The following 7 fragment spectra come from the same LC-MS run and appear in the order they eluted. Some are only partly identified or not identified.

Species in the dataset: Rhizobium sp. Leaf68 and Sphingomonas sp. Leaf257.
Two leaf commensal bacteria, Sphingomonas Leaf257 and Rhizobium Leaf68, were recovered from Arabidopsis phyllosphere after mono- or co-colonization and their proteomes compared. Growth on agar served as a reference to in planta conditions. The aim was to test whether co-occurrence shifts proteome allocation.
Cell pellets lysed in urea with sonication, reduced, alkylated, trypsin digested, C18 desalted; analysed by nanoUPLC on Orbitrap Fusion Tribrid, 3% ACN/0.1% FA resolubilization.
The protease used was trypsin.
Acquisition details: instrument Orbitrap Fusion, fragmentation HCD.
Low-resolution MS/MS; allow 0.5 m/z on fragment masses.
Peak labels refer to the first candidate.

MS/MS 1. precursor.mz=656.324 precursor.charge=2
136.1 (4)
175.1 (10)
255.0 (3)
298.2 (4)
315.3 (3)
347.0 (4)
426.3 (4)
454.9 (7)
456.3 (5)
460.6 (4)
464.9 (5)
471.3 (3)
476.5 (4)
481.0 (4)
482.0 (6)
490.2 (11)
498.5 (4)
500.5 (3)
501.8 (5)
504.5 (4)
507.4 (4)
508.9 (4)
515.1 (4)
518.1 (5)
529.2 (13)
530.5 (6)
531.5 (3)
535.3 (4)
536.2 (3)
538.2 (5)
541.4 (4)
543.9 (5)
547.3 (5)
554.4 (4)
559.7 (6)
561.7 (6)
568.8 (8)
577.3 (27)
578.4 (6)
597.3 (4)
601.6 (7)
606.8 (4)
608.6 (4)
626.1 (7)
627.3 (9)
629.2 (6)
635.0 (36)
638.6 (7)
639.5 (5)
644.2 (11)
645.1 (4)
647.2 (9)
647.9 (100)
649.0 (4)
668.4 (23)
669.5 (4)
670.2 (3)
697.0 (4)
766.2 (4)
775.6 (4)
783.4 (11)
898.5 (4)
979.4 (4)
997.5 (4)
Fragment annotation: y1 175.1, y5 597.3, y6 668.4, y7 783.4, y8 898.5, y9 997.5, y10²⁺ 577.3, b4 529.2, b5 644.2, y9-H2O 979.4, y9-H2O²⁺ 490.2, b2-NH3 298.2, b5-NH3 627.3, precursor-H2O²⁺ 647.2, b5+i 645.1, y6+i 669.5
Proposed sequence: [Carbamyl]-DRVDDALHATR (fairly high, 85%); else something unlisted (very low, 15%)
Modifications: carbamylation on the N-terminus
Calculated mass: 1310.6327 Da
Intensity explained: 30%

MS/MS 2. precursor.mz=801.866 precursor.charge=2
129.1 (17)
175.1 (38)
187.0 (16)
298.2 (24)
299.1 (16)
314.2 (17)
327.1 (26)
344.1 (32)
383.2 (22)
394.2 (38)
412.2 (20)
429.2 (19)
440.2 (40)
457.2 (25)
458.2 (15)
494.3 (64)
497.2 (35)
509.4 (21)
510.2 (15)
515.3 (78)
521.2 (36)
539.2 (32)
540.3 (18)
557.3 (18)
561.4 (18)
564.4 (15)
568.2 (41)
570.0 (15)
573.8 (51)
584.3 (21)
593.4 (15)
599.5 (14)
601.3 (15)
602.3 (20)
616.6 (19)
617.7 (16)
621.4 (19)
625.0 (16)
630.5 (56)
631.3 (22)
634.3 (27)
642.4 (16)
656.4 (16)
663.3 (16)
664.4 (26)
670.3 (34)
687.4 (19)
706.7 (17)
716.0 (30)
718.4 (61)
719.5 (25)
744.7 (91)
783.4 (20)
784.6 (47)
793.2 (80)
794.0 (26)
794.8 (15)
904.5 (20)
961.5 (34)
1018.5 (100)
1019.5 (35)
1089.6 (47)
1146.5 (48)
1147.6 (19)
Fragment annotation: y1 175.1, y4 494.3, y5 631.3, y6 718.4, y8 904.5, y9 961.5, y10 1018.5, y11 1089.6, y12 1146.5, y12²⁺ 573.8, y13²⁺ 630.5, y14²⁺ 687.4, y15²⁺ 716.0, y16²⁺ 744.7, b4 344.1, b5 457.2, b8 642.4, b4-NH3 327.1, b5-NH3 440.2, b6-NH3 497.2, b7-NH3 568.2, a5 429.2, a7 557.3, precursor-H2O²⁺ 793.2, y6+i 719.5, y10+i 1019.5, y12+i 1147.6
Proposed sequence: N[Deamidated]GGNLGAGGSVSHGFDR (fairly high, 90%); else NGGN[Deamidated]LGAGGSVSHGFDR (very low, 5%)
Modifications: deamidation on N1
Calculated mass: 1601.7182 Da
Intensity explained: 57%

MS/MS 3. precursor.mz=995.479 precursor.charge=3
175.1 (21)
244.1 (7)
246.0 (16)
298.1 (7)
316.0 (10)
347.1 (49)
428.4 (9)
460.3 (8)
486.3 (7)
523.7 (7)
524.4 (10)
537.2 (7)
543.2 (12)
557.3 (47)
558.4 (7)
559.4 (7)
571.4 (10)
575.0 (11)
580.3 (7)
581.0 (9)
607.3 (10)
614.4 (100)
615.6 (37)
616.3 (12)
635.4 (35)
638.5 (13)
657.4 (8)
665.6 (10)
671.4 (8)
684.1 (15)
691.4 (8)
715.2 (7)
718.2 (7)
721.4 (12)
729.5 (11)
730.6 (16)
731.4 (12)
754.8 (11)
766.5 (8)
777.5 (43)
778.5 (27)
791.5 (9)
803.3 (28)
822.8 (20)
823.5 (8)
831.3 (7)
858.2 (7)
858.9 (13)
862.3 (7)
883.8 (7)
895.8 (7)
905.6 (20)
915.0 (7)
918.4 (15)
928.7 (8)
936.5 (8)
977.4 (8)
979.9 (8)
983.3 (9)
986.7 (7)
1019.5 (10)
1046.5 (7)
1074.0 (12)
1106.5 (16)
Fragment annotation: y1 175.1, y2 246.0, y3 347.1, y4 460.3, y5 557.3, y6 614.4, y7 777.5, y8 905.6, y9 1019.5, y10 1106.5, y26³⁺ 928.7, b6 635.4, b8 803.3, b9 918.4, b11 1046.5, b11²⁺ 523.7, b12²⁺ 580.3, b14²⁺ 665.6, b17²⁺ 822.8, b20²⁺ 983.3, y14-H2O²⁺ 754.8, b7-NH3 715.2, y5+i 558.4, y7+i 778.5
Proposed sequence: GSGRYNPAN[Deamidated]GALAVEADAYSNQYGPITAR (high, 98%)
Modifications: deamidation on N9
Calculated mass: 2983.4060 Da
Intensity explained: 57%

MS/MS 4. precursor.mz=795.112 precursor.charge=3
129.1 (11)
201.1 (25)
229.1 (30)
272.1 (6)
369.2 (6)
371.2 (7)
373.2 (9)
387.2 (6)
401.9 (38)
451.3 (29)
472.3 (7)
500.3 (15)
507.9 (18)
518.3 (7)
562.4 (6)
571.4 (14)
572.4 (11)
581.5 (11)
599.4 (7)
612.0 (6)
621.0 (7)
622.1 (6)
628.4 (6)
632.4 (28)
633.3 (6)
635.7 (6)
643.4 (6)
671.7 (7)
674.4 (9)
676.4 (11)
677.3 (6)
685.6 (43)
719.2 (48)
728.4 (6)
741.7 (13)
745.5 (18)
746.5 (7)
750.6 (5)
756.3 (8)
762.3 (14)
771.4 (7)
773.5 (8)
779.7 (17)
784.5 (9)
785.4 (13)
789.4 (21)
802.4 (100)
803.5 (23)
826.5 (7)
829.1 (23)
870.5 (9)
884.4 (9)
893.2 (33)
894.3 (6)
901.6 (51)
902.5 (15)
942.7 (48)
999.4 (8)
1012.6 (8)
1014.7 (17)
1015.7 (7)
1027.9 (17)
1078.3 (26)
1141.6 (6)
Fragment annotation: y5 632.4, y6 745.5, y6²⁺ 373.2, y7 802.4, y7²⁺ 401.9, y8 901.6, y8²⁺ 451.3, y9 1014.7, y9²⁺ 507.9, y14²⁺ 779.7, y15²⁺ 829.1, y16²⁺ 893.2, y17²⁺ 942.7, y18²⁺ 999.4, y19²⁺ 1027.9, y20²⁺ 1078.3, y20³⁺ 719.2, y21³⁺ 762.3, b2 229.1, b4 387.2, b5 500.3, b6 599.4, b8 826.5, b10 1012.6, b11 1141.6, b12²⁺ 621.0, b13²⁺ 685.6, y6-NH3 728.4, y7-H2O 784.5, y7-NH3 785.4, b4-H2O 369.2, b6-H2O 581.5, b11-H2O²⁺ 562.4, b12-H2O²⁺ 612.0, b13-H2O²⁺ 676.4, a2 201.1, a5 472.3, b11²⁺ or a6 571.4, precursor-H2O³⁺ 789.4, y5+i 633.3, y6+i 746.5, y7+i 803.5, y8+i 902.5, y9+i 1015.7
Proposed sequence: VETGIVKVGEEVEIVGIQE[Methyl]SVR (medium, 75%); else VETGIVKVGEEVEIVGIQESVR[Methyl] (very low, 10%); else something unlisted (very low, 15%)

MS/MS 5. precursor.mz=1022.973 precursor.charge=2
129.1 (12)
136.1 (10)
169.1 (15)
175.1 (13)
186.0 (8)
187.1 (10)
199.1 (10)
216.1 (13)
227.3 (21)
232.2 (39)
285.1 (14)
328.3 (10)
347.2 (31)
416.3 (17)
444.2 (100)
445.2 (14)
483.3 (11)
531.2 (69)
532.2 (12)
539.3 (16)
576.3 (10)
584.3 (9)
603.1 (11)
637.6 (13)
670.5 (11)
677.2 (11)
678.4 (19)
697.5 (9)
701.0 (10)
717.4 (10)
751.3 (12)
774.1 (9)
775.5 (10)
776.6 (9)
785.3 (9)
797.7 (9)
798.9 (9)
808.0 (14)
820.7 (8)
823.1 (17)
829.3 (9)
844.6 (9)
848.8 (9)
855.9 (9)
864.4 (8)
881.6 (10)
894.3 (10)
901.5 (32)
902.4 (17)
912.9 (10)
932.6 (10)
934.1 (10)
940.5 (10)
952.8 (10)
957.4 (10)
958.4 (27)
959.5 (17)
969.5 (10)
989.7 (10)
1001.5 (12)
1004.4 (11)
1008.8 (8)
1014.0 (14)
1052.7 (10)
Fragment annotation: y1 175.1, y2 232.2, y3 347.2, y4 444.2, y5 531.2, y6 717.4, y8 901.5, b2 227.3, b3 328.3, b8-H2O 940.5, a2 199.1, b8 or y9 958.4, precursor-H2O²⁺ 1014.0, y4+i 445.2, y5+i 532.2, y8+i 902.4
Proposed sequence: LLTNSWQDEGPSWSPN[Deamidated]GR (high, 99%)
Modifications: deamidation on N16
Calculated mass: 2043.9286 Da
Intensity explained: 45%

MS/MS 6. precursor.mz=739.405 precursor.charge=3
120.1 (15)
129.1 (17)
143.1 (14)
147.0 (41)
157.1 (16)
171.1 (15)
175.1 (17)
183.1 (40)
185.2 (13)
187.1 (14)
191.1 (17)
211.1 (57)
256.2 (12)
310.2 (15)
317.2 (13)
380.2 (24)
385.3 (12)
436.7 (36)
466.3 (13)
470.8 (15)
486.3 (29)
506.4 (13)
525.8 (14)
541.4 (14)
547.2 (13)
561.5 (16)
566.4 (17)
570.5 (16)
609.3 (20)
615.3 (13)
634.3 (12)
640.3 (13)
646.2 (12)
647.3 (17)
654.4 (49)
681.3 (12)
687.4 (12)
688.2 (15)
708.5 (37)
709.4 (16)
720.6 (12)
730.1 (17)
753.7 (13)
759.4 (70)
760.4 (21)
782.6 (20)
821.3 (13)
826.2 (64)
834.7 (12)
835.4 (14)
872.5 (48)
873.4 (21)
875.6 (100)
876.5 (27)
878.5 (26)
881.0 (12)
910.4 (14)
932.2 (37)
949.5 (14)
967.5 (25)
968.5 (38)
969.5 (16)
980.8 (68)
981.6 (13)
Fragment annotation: y1 147.0, y3 317.2, y5 609.3, y6 708.5, y8 878.5, y9 949.5, y16²⁺ 782.6, y17²⁺ 826.2, y18²⁺ 875.6, y19²⁺ 932.2, y20²⁺ 980.8, y20³⁺ 654.4, b2 157.1, b3 256.2, b5 466.3, a2 or y1-H2O 129.1, b14²⁺ or b7-H2O 634.3
Proposed sequence: VGVPIVSGKEGGDAAGIVYEAVK selected as M+1 (high, 99%)
Modifications: none
Calculated mass: 2214.1896 Da
Intensity explained: 37%

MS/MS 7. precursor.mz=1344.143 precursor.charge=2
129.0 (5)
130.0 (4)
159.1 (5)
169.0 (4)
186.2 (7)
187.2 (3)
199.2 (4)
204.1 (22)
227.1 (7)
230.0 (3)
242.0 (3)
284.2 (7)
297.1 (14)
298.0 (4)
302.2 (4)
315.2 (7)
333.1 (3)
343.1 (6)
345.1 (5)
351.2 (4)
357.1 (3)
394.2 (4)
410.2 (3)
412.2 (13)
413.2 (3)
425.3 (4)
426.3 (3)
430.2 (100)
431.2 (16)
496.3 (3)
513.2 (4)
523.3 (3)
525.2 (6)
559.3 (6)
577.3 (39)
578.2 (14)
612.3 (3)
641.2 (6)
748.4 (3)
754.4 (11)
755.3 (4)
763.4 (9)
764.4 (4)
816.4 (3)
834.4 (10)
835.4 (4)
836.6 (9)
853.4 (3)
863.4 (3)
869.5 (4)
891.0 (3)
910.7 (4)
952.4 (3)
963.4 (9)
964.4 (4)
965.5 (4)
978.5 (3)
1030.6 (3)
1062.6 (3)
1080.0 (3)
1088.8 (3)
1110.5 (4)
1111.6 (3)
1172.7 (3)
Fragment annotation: y2 204.1, y3 333.1, y4 430.2, y5 577.3, y6 763.4, y7 834.4, y8 963.4, y9 1062.6, b2 230.0, b3 345.1, b5 513.2, b6 641.2, b7 754.4, b8 869.5, b10 1110.5, y1-H2O 129.0, y2-H2O 186.2, y3-H2O 315.2, y4-H2O 412.2, y5-H2O 559.3, y7-H2O 816.4, b4-NH3 425.3, b5-NH3 496.3, immonium W 159.1, y4+i 431.2, y5+i 578.2, b7+i 755.3, y6+i 764.4, y7+i 835.4, y8+i 964.4, b10+i 1111.6
Proposed sequence: DNDPAQIDKLWSNQVEAWFPQ[Deamidated]GK (fairly high, 95%)
Modifications: deamidation on Q21
Calculated mass: 2686.2663 Da
Intensity explained: 71%